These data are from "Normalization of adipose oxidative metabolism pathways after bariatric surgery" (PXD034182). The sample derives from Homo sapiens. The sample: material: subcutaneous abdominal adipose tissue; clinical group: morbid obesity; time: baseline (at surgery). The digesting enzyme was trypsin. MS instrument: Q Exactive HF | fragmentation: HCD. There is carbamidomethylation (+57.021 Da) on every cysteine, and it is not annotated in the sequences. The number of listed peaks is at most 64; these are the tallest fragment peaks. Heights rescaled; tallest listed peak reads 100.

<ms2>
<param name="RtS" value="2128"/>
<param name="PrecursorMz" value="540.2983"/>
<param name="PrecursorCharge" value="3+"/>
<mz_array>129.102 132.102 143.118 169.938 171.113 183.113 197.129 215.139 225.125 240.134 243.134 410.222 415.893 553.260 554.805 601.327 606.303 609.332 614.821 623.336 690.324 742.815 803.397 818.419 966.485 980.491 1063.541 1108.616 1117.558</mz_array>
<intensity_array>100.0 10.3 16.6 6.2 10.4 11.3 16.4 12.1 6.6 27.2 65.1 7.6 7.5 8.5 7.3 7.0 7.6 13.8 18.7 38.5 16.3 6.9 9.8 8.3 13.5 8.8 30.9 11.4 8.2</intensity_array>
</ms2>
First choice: KAVEKPPQTEHIEL
Confidence in the match: strong
Modified residues: none; Molecular formula: C72H119N19O23; Calculated mass: 1617.8726 Da; Source protein: Liver carboxylesterase 1 (CES1, P23141); Observed mass: 1617.873 Da; Order not fixed by the main ion series: K1-K5, P7-E10, I12-E13
Peak assignments:
132.102	y1
143.118	int AV-CO
171.113	int AV
183.113	b2-NH3
243.134	y2-H2O
553.260	int PPQTE
554.805	b10 2+
614.821	b11-NH3 2+
623.336	b11 2+
690.324	int PPQTEH
966.485	y8
1063.541	y9
1108.616	b10